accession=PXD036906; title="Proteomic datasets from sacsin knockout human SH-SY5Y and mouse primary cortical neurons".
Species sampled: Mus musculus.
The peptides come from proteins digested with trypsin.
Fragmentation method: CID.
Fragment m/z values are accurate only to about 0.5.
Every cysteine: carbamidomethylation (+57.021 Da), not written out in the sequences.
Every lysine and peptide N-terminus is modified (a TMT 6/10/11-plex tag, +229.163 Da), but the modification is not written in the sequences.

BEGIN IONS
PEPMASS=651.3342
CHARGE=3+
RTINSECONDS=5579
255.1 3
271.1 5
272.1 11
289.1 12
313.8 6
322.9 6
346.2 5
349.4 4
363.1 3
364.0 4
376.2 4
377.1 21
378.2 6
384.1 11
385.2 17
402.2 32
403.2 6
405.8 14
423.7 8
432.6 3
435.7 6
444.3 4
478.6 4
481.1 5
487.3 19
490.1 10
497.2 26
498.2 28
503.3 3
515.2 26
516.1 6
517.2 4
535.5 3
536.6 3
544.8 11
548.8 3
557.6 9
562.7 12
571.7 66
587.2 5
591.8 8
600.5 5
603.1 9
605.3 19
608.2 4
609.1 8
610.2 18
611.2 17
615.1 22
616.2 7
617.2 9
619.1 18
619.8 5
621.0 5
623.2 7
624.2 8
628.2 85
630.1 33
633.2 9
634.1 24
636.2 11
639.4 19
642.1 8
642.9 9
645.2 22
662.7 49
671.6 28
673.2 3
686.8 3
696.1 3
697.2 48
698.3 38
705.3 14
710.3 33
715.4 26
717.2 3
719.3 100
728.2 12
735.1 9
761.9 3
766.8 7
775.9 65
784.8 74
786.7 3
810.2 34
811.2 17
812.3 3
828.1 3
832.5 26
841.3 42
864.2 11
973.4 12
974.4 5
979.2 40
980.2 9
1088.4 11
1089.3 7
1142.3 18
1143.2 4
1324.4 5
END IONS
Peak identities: 289.1 = y2+; 402.2 = y3+; 515.2 = y4+; 628.2 = y5+; 697.2 = y6+; 810.2 = y7+; 405.8 = y7++; 973.4 = y8+; 487.3 = y8++; 1088.4 = y9+; 544.8 = y9++; 377.1 = b1+; 634.1 = b3+; 735.1 = b4+; 864.2 = b5+; 979.2 = b6+; 1142.3 = b7+; 571.7 = b7++; 1324.4 = b9+; 662.7 = b9++; 719.3 = b10++; 775.9 = b11++; 832.5 = b12++; 271.1 = y2-H2O+; 272.1 = y2-NH3+; 384.1 = y3-H2O+; 385.2 = y3-NH3+; 497.2 = y4-H2O+; 498.2 = y4-NH3+; 717.2 = b4-H2O+; 562.7 = b7-H2O++; 619.1 = b8-H2O++; 710.3 = b10-H2O++; 378.2 = b1+ 13C; 403.2 = y3+ 13C; 516.1 = y4+ 13C; 811.2 = y7+ 13C; 974.4 = y8+ 13C; 980.2 = b6+ 13C; 1089.3 = y9+ 13C; 1143.2 = b7+ 13C
Best candidate: M[Oxidation]PCTEDYLS[Dehydrated]LILNR
Probability correct: 75%
Could also be: none of these [25%]
Neutral mass: 1950.981 Da